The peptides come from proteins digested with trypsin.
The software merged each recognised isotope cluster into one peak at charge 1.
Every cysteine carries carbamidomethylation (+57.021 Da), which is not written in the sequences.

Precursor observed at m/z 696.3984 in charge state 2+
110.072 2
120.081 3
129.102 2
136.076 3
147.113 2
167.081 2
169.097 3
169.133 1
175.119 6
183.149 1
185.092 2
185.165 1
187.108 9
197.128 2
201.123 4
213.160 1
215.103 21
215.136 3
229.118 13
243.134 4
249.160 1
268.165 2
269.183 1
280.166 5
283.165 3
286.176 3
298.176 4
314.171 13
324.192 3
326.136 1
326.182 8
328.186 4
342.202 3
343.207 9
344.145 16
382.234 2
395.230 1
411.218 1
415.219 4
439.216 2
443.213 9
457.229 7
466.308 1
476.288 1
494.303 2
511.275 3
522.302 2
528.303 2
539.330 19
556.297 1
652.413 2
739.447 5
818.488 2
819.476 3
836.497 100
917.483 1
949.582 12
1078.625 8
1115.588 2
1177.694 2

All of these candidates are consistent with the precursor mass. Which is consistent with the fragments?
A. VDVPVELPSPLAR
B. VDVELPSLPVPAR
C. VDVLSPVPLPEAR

B

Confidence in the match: 99%
Peak annotations:
y8: 836.50
b2: 215.10
y5: 539.33
internal DVE: 344.15
internal VE: 229.12
b3: 314.17
y9: 949.58
b4: 443.21
a2: 187.11
y3: 343.21
y10: 1078.63
y3-NH3: 326.18
internal DVEL: 457.23
y1: 175.12
y7: 739.45
internal LPS-H2O: 280.17
internal SL: 201.12
internal EL: 243.13
internal LPS: 298.18
a4: 415.22
internal VEL: 342.20
y8-NH3: 819.48
internal VEL-H2O: 324.19
internal PA: 169.10
a3: 286.18
internal PV: 197.13
y5-NH3: 522.30
internal PS: 185.09
y6: 652.41
y11: 1177.69
y8-H2O: 818.49
a5: 528.30
internal PS-H2O: 167.08
internal VPA: 268.17
b5: 556.30
internal PV-CO: 169.13
internal DVE-H2O: 326.14
internal PSLP: 395.23